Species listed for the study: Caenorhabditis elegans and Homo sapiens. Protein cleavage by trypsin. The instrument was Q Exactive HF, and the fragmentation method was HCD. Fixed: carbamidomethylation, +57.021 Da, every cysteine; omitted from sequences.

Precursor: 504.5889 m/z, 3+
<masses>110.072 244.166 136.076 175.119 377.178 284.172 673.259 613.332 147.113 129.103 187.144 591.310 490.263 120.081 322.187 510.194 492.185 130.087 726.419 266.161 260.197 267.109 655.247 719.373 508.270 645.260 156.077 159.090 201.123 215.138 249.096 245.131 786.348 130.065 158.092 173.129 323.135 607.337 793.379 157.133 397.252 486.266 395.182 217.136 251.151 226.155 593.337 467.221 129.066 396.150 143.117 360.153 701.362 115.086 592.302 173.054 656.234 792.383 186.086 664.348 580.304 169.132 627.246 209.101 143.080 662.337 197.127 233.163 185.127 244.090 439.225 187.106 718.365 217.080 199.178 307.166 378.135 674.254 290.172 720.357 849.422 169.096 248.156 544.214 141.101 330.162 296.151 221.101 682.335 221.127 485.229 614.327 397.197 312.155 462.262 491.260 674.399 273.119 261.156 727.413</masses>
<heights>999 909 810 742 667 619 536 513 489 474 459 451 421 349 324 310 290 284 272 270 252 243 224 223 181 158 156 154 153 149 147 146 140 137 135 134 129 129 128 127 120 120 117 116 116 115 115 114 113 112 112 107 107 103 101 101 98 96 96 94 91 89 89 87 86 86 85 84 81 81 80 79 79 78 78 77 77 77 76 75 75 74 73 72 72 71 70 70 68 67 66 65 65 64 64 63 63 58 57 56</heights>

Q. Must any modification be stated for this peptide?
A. No.

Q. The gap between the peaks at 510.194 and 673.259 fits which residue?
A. The spacing of 163.065 matches tyrosine (Y), whose residue mass is 163.063.

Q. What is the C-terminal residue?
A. That is lysine (K).

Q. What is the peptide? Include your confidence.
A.
1) EHENYLISEIHK	very strong, 99%

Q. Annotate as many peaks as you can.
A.
- H immonium, 110.072
- Y immonium, 136.076
- y2, 284.172
- b5, 673.259
- y5, 613.332
- y1, 147.113
- y1-H2O, 129.103
- b4, 510.194
- b4-H2O, 492.185
- y1-NH3, 130.087
- y6, 726.419
- y2-H2O, 266.161
- b2, 267.109
- b5-H2O, 655.247
- a5, 645.260
- b2-H2O, 249.096
- b6, 786.348
- y3, 397.252
- SEIH internal, 467.221
- b3, 396.150
- b5-NH3, 656.234
- y5 2+, 307.166
- b3-H2O, 378.135
- HENY internal, 544.214
- y10-H2O 2+, 614.327

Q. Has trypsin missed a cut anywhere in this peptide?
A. The peptide contains none.